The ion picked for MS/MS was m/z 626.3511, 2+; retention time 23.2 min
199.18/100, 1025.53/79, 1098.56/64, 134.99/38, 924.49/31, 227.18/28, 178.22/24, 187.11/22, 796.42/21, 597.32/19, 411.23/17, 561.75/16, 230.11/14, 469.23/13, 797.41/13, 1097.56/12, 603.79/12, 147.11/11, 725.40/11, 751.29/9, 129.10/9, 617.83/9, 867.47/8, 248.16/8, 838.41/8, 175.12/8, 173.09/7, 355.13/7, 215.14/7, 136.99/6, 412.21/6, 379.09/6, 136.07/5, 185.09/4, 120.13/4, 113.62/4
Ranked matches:
* LITGAAQSVYTK	0.99
Modifications: none
Chemical formula: C56H94N14O18
Calculated monoisotopic mass: 1250.6871 Da
Precursor mass error: +0.5 ppm
Explained intensity: 60%
Bonds covered: 9 of 11
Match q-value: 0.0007
Precursor neutral mass: 1250.688 Da
Order not fixed by the main ion series: S8-V9
Interpreted peaks:
- 129.10: y1-H2O
- 136.07: imm Y
- 147.11: y1
- 187.11: int. SV
- 199.18: a2
- 215.14: int. IT
- 227.18: b2
- 230.11: int. TGA
- 248.16: y2
- 411.23: y3
- 597.32: y5
- 617.83: precursor-NH3 2+
- 725.40: y6
- 796.42: y7
- 867.47: y8
- 924.49: y9
- 1025.53: y10

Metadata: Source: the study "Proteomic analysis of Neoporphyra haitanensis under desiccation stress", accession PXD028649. Sample organism: Pyropia haitanensis. Sample conditions: material: thalli; treatment: desiccation to 5% relative water content. Digest: trypsin. The measurements used Orbitrap Fusion Lumos as the mass spectrometer and HCD for fragmentation.